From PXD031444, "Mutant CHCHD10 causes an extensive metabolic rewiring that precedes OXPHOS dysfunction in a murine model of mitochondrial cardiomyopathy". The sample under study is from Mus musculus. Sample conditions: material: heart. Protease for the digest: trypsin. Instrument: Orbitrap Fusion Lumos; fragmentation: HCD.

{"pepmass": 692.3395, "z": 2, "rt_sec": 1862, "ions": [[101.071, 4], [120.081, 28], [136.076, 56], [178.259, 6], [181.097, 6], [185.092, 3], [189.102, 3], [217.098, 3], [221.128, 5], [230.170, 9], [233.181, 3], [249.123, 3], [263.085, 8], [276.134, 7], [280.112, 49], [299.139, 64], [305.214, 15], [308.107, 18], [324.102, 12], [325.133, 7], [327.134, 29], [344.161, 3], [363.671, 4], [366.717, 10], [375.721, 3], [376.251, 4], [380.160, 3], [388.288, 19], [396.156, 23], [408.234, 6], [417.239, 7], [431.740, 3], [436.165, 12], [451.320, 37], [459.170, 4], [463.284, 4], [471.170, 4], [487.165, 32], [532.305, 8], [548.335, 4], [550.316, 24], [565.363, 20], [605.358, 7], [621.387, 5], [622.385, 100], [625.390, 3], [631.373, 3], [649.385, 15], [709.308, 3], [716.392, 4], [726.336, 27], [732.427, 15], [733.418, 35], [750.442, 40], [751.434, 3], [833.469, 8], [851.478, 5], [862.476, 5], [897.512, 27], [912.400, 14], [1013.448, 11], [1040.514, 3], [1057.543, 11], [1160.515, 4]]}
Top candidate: YYC[Carbamidomethyl]FQGNK[TMTpro]
How sure: 99%
Not ruled out: none in contention
Molecular formula: C57[13C]7H91N13[15N]2O17S | Cleavages seen: 6 of 7 | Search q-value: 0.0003 | Measured neutral mass: 1382.664 Da
Marked peaks: imm. Q 101.071, imm. F 120.081, imm. Y 136.076, internal FQ 276.134, internal C[Carbamidomethyl]F-CO 280.112, a2+ 299.139, cleaved tag 305.214, internal C[Carbamidomethyl]F 308.107, internal YC[Carbamidomethyl] 324.102, b2+ 327.134, y4++ 375.721, internal C[Carbamidomethyl]FQ 436.165, y1+ 451.320, a3+ 459.170, internal YC[Carbamidomethyl]F 471.170, b3+ 487.165, y2-NH3+ 548.335, y2+ 565.363, y3-NH3+ 605.358, y3+ 622.385, y4-NH3+ 733.418, y4+ 750.442, y5+ 897.512, y6-NH3+ 1040.514, y6+ 1057.543